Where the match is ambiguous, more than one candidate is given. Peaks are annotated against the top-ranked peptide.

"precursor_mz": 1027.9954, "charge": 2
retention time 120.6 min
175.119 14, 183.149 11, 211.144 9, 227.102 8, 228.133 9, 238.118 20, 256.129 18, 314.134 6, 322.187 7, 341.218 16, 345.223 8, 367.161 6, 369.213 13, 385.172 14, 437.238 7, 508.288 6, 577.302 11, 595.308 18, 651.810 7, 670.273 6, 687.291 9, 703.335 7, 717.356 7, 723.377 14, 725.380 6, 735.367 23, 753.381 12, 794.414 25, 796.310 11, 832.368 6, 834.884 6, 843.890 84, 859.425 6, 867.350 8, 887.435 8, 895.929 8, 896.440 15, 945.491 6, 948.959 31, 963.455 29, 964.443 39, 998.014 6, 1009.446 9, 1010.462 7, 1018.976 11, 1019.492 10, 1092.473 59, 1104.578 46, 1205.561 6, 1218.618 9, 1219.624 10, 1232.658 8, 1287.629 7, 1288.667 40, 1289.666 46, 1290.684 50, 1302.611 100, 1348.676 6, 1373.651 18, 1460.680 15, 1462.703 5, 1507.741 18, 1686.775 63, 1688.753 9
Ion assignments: 175.119: y1 +R | 1092.473: y10 | 1205.561: y11 +L | 1302.611: y12 +P | 651.810: y12 2+ | 1373.651: y13 +A | 1460.680: y14 +S | 1686.775: y16 +PE | 843.890: y16 2+ | 948.959: y18 2+ +PL | 256.129: b3 +GTP | 369.213: b4 +L | 595.308: b6 +PE | 753.381: b8 +SA | 834.884: y16-H2O 2+ | 238.118: b3-H2O | 577.302: b6-H2O | 735.367: b8-H2O | 228.133: a3 | 341.218: a4 | 725.380: a8 | 183.149: internal-PL-CO | 211.144: internal-PL | 227.102: internal-PE | 314.134: internal-PES | 385.172: internal-PESA | 437.238: internal-PLPE
Likeliest peptide: GTPLPESAPLPQAGSC[Carbamidomethyl]ETSR, 99%
PTMs: carbamidomethylation on C16
Monoisotopic mass: 2053.9739 Da
Precursor error: +1.2 ppm
Explained intensity: 53%
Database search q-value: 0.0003
Observed mass: 2053.976 Da

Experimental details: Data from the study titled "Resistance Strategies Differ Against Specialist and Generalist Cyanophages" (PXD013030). Sample conditions: organism: Synechococcus; treatment: cyanophage infection. Digestion enzyme: trypsin. Data were collected with HCD fragmentation on Q Exactive.